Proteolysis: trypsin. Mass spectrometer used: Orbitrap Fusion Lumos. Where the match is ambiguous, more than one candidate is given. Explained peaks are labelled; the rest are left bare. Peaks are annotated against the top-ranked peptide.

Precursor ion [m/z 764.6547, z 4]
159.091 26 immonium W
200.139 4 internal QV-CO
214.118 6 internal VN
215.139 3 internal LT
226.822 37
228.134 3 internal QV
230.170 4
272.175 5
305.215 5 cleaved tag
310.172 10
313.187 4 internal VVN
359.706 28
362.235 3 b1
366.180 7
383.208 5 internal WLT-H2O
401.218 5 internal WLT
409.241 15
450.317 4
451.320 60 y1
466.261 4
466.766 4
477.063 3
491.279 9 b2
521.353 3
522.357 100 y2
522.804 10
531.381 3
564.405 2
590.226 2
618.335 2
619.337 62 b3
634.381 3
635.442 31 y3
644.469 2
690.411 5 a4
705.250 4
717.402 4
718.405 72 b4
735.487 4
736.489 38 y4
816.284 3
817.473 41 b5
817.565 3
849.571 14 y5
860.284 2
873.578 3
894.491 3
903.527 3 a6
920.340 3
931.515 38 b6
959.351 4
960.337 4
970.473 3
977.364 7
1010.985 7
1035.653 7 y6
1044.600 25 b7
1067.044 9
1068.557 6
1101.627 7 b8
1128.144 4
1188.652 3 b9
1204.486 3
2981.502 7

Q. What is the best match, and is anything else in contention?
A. (tmtpro)-GEQVVNIGSQDM(ox)NDNVWLTLAK(tmtpro) [0.99]